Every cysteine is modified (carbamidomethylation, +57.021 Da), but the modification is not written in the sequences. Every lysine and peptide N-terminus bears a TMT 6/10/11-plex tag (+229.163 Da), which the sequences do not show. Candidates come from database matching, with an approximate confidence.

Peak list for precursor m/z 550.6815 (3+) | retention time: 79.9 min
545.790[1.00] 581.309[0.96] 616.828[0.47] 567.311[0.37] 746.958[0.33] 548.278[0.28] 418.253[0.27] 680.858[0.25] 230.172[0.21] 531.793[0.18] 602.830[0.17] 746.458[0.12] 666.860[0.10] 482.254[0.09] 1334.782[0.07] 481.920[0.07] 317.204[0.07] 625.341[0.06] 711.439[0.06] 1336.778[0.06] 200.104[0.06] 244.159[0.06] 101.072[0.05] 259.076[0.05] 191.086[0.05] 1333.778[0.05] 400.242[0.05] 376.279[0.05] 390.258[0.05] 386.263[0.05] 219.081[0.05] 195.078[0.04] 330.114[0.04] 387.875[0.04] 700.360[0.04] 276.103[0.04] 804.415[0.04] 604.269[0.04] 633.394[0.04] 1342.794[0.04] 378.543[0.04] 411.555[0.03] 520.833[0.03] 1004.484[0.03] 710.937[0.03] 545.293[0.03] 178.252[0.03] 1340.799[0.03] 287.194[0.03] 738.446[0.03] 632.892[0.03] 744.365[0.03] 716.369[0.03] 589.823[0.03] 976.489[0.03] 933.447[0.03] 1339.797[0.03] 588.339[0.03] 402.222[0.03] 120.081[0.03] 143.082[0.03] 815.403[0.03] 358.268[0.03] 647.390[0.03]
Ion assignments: y1 +K = 376.279 | y6++ = 632.892 | b1 +G = 287.194 | b2 +V = 386.263 | b3 +W(ox) = 588.339 | b5 +SE = 804.415 | a2 = 358.268 | intact tag = 230.172 | y6++ isotope = 633.394
Possible identities:
* GVW(ox)SELKK (confidence 0.40)
* other (confidence 0.60)
Measured neutral mass: 1649.023 Da

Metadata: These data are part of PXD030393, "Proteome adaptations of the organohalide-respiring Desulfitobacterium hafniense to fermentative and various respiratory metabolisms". Species sampled: Desulfitobacterium hafniense DCB-2. Sample conditions: strain: DCB-2; material: cells; extract: OFF-Gel peptide fraction; fraction: 11. Peptides were generated by digestion with trypsin. Fragmentation by HCD; spectra measured on Orbitrap Fusion Lumos.